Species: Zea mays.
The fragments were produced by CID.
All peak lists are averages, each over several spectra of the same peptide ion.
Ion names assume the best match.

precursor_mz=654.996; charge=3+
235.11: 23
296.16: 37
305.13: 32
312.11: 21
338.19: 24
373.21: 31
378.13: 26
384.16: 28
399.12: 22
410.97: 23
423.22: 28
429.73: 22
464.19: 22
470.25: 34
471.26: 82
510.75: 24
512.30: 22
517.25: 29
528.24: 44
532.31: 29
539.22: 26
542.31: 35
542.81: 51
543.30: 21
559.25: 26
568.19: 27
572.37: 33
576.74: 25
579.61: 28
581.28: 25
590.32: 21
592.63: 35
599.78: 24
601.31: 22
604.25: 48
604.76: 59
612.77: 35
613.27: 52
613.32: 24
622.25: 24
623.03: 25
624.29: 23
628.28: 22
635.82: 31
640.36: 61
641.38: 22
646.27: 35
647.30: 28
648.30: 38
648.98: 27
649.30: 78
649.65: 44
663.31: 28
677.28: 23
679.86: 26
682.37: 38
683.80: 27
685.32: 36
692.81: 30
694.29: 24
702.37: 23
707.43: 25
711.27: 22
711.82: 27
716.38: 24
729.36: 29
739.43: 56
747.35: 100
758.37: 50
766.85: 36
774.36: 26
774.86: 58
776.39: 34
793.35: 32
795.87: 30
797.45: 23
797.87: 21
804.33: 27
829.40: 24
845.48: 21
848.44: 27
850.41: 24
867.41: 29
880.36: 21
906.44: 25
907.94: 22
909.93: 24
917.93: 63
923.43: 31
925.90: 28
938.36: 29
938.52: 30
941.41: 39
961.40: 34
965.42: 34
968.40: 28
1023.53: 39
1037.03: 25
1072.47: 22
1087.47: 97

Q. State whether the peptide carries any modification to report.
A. Yes - deamidation on N4.

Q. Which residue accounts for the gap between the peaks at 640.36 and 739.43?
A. The peaks are 99.07 apart, matching valine (V) with residue mass 99.07.

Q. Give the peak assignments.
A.
373.21: y3
429.73: y8-H2O²⁺
470.25: y4
604.25: b9-NH3²⁺
604.76: b9-NH3²⁺+i
612.77: b9²⁺
613.27: b9²⁺+i
628.28: b5-H2O
640.36: y6
646.27: b5
648.98: parent-H2O³⁺
649.30: parent-NH3³⁺
711.82: b11²⁺
739.43: y7
747.35: b12²⁺
774.36: y13²⁺
793.35: b6
795.87: b13²⁺
867.41: y14²⁺
917.93: y15²⁺
1023.53: y9
1087.47: b8

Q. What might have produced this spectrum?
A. KTWN(deam)DFFFHVVAPPEK (very high, 99%)

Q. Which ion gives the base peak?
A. m/z 747.35 is identified as b12²⁺, representing the first 12 residues (KTWNDFFFHVVA), charge 2+.

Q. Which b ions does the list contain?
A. b5, b6, b8, b9, b11, b12 and b13.

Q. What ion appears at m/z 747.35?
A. The ion b12²⁺ gives the peak at m/z 747.35; it corresponds to the first 12 residues (KTWNDFFFHVVA), charge 2+.

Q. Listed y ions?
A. y3, y4, y6, y7, y9, y13, y14 and y15.